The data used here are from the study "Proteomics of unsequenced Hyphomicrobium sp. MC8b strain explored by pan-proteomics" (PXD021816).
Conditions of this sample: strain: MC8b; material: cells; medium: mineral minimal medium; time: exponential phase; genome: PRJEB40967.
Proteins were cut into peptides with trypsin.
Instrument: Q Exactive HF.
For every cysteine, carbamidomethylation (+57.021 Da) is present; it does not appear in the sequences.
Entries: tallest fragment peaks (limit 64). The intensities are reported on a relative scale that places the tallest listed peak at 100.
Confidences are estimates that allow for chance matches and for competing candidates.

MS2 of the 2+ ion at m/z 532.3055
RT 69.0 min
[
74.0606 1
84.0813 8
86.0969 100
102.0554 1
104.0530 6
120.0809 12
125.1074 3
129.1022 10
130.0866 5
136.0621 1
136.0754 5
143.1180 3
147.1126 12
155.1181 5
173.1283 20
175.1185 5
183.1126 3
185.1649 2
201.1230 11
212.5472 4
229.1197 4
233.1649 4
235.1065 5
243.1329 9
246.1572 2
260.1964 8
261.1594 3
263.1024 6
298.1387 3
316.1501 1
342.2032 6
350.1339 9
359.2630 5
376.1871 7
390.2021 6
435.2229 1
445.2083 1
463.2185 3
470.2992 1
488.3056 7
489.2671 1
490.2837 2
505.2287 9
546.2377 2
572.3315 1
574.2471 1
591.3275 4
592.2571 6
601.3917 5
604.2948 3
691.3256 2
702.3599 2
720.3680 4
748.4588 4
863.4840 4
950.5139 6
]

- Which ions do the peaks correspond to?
  y1+ = 147.1126, y2+ = 260.1964, y3+ = 359.2630, y4+ = 488.3056, y5+ = 601.3917, y6+ = 748.4588, y7+ = 863.4840, y8+ = 950.5139, b2+ = 201.1230, b3+ = 316.1501, b4+ = 463.2185, y1-H2O+ = 129.1022, y1-NH3+ = 130.0866, y4-H2O+ = 470.2992, b2-H2O+ = 183.1126, b3-H2O+ = 298.1387, b4-H2O+ = 445.2083, a2+ = 173.1283, a4+ = 435.2229, int(EV) = 229.1197, int(FI-CO) = 233.1649, int(DF-CO) = 235.1065, int(IE) = 243.1329, int(FI) = 261.1594, int(DF) = 263.1024, int(IEV) = 342.2032, int(SDF) = 350.1339, int(DFI) = 376.1871, int(FIE) = 390.2021, int(FIEV) = 489.2671, int(DFIE) = 505.2287, immonium K-NH3 = 84.0813, immonium L/I = 86.0969, immonium E = 102.0554, immonium F = 120.0809

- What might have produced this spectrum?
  {"LSDFIEVIK": 0.99}

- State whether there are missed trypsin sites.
  It has none.

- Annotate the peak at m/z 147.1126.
  That peak, m/z 147.1126, is y1+: the last residue (K), charge 1+.

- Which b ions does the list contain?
  b2, b3 and b4.